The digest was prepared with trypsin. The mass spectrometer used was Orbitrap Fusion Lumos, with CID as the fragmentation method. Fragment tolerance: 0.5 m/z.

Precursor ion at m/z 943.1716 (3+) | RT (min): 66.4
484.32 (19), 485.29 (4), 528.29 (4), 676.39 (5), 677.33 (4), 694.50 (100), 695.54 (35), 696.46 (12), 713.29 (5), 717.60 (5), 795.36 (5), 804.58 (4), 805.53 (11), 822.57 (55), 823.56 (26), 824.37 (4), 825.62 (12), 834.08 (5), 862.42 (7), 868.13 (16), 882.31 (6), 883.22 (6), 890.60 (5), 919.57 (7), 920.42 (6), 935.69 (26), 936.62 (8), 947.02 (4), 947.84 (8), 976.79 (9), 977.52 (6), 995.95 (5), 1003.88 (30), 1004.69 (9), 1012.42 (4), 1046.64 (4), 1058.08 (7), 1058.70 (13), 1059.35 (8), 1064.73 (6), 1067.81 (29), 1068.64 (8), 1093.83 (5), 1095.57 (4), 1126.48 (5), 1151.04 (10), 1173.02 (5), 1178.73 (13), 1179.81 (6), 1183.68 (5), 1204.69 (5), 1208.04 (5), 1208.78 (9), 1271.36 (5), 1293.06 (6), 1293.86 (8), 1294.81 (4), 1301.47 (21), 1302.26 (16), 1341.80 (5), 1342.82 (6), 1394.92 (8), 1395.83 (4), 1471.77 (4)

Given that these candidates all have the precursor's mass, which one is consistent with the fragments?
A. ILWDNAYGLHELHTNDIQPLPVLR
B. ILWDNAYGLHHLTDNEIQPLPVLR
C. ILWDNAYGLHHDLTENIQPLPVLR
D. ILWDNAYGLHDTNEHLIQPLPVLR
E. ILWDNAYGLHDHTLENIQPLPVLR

B, peptide ILWDNAYGLHHLTDNEIQPLPVLR. Ion matches (b and y): 19 for A, 26 for B, 22 for C, 20 for D and 22 for E.

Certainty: 99%
Peak assignments: 484.32 = y4, 485.29 = y4 iso1, 528.29 = b4, 694.50 = y6, 695.54 = y6 iso1, 713.29 = b6, 717.60 = b12^2+, 804.58 = y7-H2O, 805.53 = y7-NH3, 822.57 = y7, 823.56 = y7 iso1, 825.62 = b14^2+, 868.13 = y22^3+, 935.69 = y8, 936.62 = y8 iso1, 947.02 = b16^2+, 976.79 = y17^2+, 1003.88 = b17^2+, 1058.08 = y18^2+, 1064.73 = y9, 1067.81 = b18^2+, 1093.83 = y19^2+, 1151.04 = y20^2+, 1178.73 = y10, 1179.81 = y10 iso1, 1183.68 = b10, 1293.86 = y11, 1294.81 = y11 iso1, 1301.47 = y22^2+, 1394.92 = y12, 1395.83 = y12 iso1